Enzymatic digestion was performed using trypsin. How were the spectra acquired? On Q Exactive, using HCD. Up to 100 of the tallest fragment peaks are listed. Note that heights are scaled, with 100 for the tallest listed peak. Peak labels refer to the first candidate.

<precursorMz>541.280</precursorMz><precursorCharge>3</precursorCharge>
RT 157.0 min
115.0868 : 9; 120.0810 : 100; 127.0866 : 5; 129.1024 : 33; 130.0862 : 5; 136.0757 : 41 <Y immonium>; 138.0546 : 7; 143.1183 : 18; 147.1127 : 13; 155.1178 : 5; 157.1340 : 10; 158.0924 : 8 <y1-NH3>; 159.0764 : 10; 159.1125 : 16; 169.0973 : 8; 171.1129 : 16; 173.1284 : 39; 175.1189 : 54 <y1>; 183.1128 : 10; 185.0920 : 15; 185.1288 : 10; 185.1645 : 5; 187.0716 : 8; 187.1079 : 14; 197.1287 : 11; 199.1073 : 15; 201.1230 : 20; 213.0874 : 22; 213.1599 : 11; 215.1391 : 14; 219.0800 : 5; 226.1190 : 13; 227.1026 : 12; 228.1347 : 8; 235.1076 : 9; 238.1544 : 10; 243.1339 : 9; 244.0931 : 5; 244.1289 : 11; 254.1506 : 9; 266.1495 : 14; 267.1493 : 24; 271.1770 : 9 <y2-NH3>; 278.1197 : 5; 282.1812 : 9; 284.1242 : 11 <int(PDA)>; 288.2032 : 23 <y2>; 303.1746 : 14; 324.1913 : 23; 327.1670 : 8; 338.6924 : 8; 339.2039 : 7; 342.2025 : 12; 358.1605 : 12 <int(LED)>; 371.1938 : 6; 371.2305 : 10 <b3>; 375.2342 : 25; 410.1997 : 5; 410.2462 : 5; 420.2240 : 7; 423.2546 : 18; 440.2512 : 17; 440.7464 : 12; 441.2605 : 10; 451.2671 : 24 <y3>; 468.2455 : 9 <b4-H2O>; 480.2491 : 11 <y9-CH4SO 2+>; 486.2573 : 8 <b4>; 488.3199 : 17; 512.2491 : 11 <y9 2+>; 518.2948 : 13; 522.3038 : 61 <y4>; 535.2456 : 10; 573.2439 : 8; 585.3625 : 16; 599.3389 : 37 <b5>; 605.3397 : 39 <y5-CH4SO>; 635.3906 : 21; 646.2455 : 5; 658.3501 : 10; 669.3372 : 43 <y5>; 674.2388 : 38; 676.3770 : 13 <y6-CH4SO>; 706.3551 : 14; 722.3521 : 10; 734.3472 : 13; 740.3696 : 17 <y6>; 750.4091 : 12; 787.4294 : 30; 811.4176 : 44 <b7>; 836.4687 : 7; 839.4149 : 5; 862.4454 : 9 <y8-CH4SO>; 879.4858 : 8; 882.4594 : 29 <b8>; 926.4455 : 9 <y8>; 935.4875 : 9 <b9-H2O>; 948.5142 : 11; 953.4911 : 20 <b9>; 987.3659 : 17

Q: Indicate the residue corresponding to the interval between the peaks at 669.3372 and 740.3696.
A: Delta = 71.0324; match: alanine (A) (residue mass 71.0371).

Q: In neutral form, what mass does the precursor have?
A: By the relation M = (m/z − 1.00728) × 3, M is 1620.818 Da.

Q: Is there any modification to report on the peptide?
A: Yes, it bears oxidation on M10.

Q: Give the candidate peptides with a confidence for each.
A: KLEDLPDAAM(ox)AYLR
Assignment confidence: 0.99